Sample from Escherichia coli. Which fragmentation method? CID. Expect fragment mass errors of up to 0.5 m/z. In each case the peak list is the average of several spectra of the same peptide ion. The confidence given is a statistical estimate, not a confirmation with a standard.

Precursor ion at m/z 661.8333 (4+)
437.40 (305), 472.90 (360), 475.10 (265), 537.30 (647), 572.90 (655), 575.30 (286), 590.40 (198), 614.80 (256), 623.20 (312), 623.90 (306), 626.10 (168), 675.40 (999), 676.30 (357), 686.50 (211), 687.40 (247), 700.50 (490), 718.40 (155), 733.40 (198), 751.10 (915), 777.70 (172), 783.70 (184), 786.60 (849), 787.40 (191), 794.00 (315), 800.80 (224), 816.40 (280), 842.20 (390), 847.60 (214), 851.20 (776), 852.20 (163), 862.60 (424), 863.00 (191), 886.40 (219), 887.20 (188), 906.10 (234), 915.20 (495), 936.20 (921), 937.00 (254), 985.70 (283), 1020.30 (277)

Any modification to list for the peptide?
No, none.

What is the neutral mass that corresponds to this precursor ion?
Neutral mass: 2643.304 Da; formula: (m/z − 1.00728) × 4.

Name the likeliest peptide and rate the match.
HHLDLAEGAEATVIEHFVSLNDAR
Confidence: firm

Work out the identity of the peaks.
437.40  b8++
472.90  b9++
475.10  y4
537.30  b10++
572.90  b11++
623.20  b12++
675.40  y6
676.30  y6 isotope
686.50  b19+++
687.40  b6
700.50  y12++
751.10  y13++
786.60  y14++
794.00  b15++
816.40  b7
851.20  y15++
862.60  b16++
886.40  y16++
906.10  y17-H2O++
915.20  y17++
936.20  b17++
985.70  b18++
1020.30  b19-H2O++

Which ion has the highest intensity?
The m/z 675.40 peak is y6, meaning the last 6 residues (SLNDAR), charge 1+.